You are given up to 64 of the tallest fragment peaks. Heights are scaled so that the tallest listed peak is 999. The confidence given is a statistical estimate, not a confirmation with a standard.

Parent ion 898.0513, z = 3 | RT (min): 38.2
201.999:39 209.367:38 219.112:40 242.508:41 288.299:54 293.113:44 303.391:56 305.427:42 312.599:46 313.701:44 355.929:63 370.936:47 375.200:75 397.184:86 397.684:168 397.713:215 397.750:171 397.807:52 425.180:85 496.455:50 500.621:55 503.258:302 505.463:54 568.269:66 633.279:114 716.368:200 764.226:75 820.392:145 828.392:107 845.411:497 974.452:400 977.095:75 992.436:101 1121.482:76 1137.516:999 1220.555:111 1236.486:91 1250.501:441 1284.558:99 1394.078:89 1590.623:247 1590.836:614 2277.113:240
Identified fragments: 375.200 is y3 +AER, 503.258 is y4 +Q, 716.368 is y6 +NV, 845.411 is y7 +E, 974.452 is y8 +E, 1137.516 is y9 +Y, 1284.558 is y10 +M[+15.9949], 425.180 is b4, 820.392 is b8, 992.436 is b10 +GD, 1121.482 is b11 +E, 828.392 is y7-NH3, 1220.555 is y10-CH4SO, 1250.501 is b23-H2O^2+, 397.184 is a4, 293.113 is internal YE, 568.269 is internal PGLQGD
Interpretation: ATDHPGLQGDEESAM[+15.9949]YEENVQAER
Confidence: fairly high, 90%
PTMs: oxidation on M15
Formula: C109H166N32O46S
Mass error: -1.3 ppm
Matched intensity: 58%
Cleavages seen: 11 of 23
Neutral mass: 2691.132 Da

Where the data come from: Organism: Schistosoma mansoni. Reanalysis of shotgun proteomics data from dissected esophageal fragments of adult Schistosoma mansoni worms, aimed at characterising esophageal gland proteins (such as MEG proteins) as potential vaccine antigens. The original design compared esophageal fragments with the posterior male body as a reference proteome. Sample details: material: esophageal fragment of adult worm; time: adult, 45 days after mouse infection. The proteins underwent trypsin digestion. MS/MS acquired on Q Exactive HF.